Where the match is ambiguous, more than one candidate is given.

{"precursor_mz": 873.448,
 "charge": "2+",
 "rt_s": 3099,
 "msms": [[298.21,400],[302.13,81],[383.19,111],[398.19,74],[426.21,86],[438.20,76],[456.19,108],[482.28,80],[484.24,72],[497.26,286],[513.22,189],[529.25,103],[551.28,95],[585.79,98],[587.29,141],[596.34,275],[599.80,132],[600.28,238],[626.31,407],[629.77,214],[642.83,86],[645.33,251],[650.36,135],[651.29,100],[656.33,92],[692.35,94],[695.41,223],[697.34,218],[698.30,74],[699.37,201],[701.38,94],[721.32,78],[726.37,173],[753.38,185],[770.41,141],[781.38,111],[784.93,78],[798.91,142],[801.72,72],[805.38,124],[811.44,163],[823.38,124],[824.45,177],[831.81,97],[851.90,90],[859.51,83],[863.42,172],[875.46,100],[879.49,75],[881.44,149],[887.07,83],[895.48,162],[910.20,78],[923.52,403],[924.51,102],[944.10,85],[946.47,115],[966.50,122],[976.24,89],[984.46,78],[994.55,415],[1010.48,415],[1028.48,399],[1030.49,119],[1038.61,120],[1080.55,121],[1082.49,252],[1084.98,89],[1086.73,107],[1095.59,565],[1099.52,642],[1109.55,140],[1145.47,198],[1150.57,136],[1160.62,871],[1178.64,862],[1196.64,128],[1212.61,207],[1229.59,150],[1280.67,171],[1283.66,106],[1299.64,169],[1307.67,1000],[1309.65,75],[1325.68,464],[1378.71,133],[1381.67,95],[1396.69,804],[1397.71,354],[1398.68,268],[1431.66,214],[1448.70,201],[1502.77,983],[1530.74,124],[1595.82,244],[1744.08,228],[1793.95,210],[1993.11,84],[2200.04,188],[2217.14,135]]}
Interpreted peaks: 1307.67 (b13-H2O), 1178.64 (b12-H2O), 1396.69 (b14), 1095.59 (b11), 1325.68 (b13), 994.55 (b10), 626.31 (int. PSNVDI), 923.52 (b9), 298.21 (b3), 596.34 (b6), 695.41 (b7), 1431.66 (y14-NH3), 1448.70 (y14), 513.22 (int. PSNVD), 1150.57 (y11), 1378.71 (b14-H2O), 1196.64 (b12), 823.38 (y8), 805.38 (y8-H2O), 1530.74 (y15-NH3), 651.29 (y6), 302.13 (int. TEA), 482.28 (b5)
Putative IDs:
- VVVPSNVDIATTEALSM (prob. 0.99)
Mods: none | Formula: C75H128N18O27S | Calculated mass: 1744.8917 Da | Explained intensity: 36% | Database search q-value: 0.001 | Protein's organism: Homo sapiens | Measured neutral mass: 1744.881 Da

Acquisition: Species: Homo sapiens. Recorded for this sample: material: pleural effusion cells; clinical group: epithelioid malignant pleural mesothelioma; extract: HLA class I peptides (W6/32 immunoprecipitation). These are peptides measured without any protease digest. Instrument | Bruker Daltonics timsTOF series.